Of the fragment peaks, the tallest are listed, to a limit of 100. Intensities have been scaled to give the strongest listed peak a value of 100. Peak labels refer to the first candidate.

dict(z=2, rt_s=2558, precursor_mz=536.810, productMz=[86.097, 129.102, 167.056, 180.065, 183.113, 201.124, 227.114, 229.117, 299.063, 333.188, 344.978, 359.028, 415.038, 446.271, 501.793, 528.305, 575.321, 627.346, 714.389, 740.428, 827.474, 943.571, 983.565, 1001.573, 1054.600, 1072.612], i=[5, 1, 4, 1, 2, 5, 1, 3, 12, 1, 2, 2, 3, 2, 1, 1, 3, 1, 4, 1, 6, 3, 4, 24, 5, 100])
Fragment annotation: 333.188: y3 +SRA | 446.271: y4 +L | 575.321: y5 +E | 943.571: y8 +VIR | 229.117: b2 +EV | 627.346: b5 +IRE | 740.428: b6 +L | 827.474: b7 +S | 983.565: b8 +R | 714.389: y6-NH3 | 201.124: a2 | 528.305: parent-NH3²⁺ | 1072.612: parent | 86.097: imm L/I
Match: EVIRELSRA
Match confidence: 99%
Modifications: none; Molecular formula: C45H81N15O15; Theoretical neutral mass: 1071.6037 Da; Bond coverage: 7 of 8; Source protein: Inositol-tetrakisphosphate 1-kinase (ITPK1, Q13572); Residues: 260-268; Measured neutral mass: 1071.605 Da; Order not fixed by the main ion series: I3-R4

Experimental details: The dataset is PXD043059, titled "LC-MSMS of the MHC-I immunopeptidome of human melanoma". The material is from Homo sapiens. The sample: extract: MHC class I immunoprecipitated peptides. No protease digestion was performed before the peptides were measured. The spectra were recorded on orbitrap.